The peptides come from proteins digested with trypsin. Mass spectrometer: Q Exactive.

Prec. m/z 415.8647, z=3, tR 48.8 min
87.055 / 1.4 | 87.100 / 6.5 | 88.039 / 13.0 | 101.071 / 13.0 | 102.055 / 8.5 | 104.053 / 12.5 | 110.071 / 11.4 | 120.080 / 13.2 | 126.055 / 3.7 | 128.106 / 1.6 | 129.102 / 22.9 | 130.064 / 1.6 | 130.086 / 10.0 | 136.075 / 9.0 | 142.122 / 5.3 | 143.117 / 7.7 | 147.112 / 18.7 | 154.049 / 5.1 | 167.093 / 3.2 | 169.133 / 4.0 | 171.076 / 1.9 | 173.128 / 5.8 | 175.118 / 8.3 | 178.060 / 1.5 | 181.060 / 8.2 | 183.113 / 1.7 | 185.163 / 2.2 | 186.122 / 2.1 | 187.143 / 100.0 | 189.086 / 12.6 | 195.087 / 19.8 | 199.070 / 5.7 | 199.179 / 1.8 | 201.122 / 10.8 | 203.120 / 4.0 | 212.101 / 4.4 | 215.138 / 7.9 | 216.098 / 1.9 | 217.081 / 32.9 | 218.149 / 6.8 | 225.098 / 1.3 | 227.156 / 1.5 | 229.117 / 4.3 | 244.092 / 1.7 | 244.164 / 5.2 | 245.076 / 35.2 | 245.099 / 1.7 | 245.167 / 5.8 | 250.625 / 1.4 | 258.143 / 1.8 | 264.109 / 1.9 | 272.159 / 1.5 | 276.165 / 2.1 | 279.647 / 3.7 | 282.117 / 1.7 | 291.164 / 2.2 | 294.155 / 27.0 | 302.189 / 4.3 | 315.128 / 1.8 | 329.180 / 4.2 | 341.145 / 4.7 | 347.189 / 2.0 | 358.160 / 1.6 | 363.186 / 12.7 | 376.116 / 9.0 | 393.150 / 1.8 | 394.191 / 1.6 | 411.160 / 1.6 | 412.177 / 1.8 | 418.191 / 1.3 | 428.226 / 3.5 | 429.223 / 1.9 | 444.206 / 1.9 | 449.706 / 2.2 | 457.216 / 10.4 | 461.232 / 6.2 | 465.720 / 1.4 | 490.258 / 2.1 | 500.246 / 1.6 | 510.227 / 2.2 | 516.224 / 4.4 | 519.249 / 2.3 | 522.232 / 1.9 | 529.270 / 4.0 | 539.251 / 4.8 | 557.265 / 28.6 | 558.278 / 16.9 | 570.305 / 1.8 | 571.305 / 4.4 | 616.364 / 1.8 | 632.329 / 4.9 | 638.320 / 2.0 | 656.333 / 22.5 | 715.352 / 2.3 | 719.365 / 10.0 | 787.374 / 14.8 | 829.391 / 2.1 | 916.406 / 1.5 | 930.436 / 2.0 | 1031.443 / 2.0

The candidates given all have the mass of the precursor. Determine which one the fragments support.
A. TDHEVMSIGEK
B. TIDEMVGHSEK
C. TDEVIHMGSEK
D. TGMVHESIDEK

The peptide is TIDEMVGHSEK (B). The b and y ions that match come to 4 for A, 12 for B, 4 for C and 1 for D.

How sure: 99%
Ions assigned: imm(D) = 88.04; imm(E) = 102.06; imm(M) = 104.05; imm(H) = 110.07; y1-H2O = 129.10; y1-NH3 = 130.09; y1 = 147.11; a2 = 187.14; b2 = 215.14; y4(2+) = 250.63; y2-H2O = 258.14; internal GHS-H2O = 264.11; internal GHS = 282.12; internal IDE = 358.16; y3 = 363.19; internal DEM = 376.12; y7(2+) = 394.19; internal GHSE = 411.16; y8-H2O(2+) = 449.71; y4 = 500.25; y9(2+) = 516.22; y5-H2O = 539.25; y5 = 557.27; y6-H2O = 638.32; y6 = 656.33; y7 = 787.37; y8 = 916.41; y9 = 1031.44
Probable co-eluting peptide: GHVYIDPNEAK, charge 3, m/z 414.88; its peaks: b2 = 195.09; y2 = 218.15; b3 = 294.16; y3 = 347.19; b4 = 457.22; y4 = 461.23; b5 = 570.31